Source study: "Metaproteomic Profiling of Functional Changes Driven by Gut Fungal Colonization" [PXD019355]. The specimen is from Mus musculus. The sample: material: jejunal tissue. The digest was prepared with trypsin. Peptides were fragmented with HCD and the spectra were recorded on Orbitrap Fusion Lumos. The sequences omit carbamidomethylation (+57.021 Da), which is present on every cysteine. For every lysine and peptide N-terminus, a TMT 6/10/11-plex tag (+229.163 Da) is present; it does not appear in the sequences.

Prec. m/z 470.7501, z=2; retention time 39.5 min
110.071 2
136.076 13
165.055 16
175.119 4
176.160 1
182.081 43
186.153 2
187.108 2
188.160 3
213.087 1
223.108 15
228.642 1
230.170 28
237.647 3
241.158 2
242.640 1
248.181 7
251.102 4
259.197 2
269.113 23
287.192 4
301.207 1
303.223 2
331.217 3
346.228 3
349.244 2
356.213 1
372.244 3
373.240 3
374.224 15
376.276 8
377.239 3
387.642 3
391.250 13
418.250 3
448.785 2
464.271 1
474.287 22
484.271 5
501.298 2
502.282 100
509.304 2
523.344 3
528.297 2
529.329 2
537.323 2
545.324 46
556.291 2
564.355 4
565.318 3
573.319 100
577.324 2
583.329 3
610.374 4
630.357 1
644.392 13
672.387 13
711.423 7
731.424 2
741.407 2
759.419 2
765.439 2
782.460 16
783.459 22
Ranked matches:
1. GSQAVSY: high
Mods: only the fixed ones
Theoretical neutral mass: 939.4865 Da
Precursor error: -0.9 ppm
Matched intensity: 71%
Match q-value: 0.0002
Protein match: Mucin-2 (Fcgbp, E9Q9C6)
Protein positions: 1702-1708
Neutral mass: 939.486 Da
Cleavage: one end was not made by the enzyme
Order not shown by the fragments: none
Fragment matches: 136.076 is imm. Y, 182.081 is y1, 187.108 is int. VS, 230.170 is whole tag, 251.102 is y2-H2O, 259.197 is a1, 269.113 is y2, 287.192 is b1, 346.228 is a2, 356.213 is b2-H2O, 374.224 is b2, 474.287 is a3, 484.271 is b3-H2O, 502.282 is b3, 545.324 is a4, 556.291 is b4-NH3, 573.319 is b4, 644.392 is a5, 672.387 is b5, 731.424 is a6, 741.407 is b6-H2O, 759.419 is b6